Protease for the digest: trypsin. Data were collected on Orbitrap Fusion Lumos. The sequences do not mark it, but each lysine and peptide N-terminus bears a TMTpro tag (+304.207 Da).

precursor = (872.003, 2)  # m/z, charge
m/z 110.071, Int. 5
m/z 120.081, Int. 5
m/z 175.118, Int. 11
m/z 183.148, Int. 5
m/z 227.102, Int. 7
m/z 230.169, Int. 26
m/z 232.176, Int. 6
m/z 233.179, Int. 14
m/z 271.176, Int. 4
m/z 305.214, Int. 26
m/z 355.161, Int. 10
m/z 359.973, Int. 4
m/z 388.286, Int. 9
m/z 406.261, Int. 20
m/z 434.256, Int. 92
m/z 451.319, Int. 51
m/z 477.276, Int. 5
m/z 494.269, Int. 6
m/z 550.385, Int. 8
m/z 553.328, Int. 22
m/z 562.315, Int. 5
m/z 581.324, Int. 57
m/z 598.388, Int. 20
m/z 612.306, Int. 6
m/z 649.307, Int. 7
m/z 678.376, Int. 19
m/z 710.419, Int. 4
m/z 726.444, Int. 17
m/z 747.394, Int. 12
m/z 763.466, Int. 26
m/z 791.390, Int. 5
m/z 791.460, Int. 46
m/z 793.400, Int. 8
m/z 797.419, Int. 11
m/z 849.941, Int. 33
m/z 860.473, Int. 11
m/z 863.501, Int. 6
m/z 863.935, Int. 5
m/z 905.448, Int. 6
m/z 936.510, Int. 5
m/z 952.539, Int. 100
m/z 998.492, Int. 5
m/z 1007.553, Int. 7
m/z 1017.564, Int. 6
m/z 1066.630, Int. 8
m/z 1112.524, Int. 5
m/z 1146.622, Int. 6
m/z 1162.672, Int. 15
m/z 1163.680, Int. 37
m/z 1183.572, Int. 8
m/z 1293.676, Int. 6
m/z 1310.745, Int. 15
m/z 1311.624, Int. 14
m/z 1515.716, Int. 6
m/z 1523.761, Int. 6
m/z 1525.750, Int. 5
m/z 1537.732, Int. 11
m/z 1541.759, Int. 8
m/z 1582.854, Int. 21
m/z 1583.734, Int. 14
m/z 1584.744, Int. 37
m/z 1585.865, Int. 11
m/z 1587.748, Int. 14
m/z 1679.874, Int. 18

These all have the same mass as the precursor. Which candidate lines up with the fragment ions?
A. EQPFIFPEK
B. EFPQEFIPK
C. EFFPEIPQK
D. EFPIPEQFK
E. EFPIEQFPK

Candidate D: EFPIPEQFK. Matching the b and y ions to the spectrum gives 3 for A, 5 for B, 4 for C, 10 for D and 7 for E.

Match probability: 0.99
Peak identities: y1 +K (451.319), y2 +F (598.388), y3 +Q (726.444), y5 +PE (952.539), y7 +PI (1162.672), b1 +E (434.256), b2 +F (581.324), b3 +P (678.376), b4 +I (791.460), b6 +PE (1017.564), a1 (406.261), a2 (553.328), a4 (763.466), int PE (227.102), int PEQ (355.161), immonium F (120.081), tag ion (305.214)